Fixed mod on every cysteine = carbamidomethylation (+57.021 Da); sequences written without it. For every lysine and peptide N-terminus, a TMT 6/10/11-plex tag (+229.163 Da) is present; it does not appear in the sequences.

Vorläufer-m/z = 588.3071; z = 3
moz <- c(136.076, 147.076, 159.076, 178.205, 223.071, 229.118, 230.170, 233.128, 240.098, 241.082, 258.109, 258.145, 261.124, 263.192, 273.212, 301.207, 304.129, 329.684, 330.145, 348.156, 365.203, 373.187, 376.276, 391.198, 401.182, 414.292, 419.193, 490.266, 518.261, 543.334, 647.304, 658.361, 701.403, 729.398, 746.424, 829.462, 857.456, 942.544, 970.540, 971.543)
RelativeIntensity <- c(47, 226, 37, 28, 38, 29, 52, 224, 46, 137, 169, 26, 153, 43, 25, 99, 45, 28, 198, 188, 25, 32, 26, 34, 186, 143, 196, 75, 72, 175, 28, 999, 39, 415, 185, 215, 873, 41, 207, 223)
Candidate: ALEDAQIPYSAVEQ, probability 0.99
Modifications: only the fixed ones
Monoisotopic mass: 1761.8988 Da
Precursor error: +0.4 ppm
Share of listed intensity explained: 85%
Bonds covered: 8 of 13
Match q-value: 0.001
Protein's organism: Mus musculus
Neutral mass: 1761.899 Da
Cleavage: one end was not made by the enzyme
Peak identities: 147.08 [y_1], 301.21 [b_1], 414.29 [b_2], 543.33 [b_3], 658.36 [b_4], 729.40 [b_5], 857.46 [b_6], 970.54 [b_7], 258.11 [y_2-H2O], 273.21 [a_1], 701.40 [a_5], 829.46 [a_6], 942.54 [a_7], 159.08 [internal-SA], 229.12 [internal-VE], 233.13 [internal-PY-CO], 258.15 [internal-SAV], 261.12 [internal-PY], 330.15 [internal-PYS-H2O], 348.16 [internal-PYS], 419.19 [internal-PYSA], 518.26 [internal-PYSAV], 647.30 [internal-PYSAVE], 136.08 [immonium Y], 230.17 [whole tag], 971.54 [b_7 M+1]

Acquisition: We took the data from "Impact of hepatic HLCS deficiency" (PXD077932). The origin of the sample is Mus musculus. Recorded for this sample: run type: fraction series; material: liver; genotype: Hlcs floxed; time: 24 h fasted; tmt mix: eGFP-injected control and iCre-injected Hlcs liver knockout; fraction: 20. The proteins had been digested by trypsin. Acquisition: HCD on Orbitrap Fusion Lumos.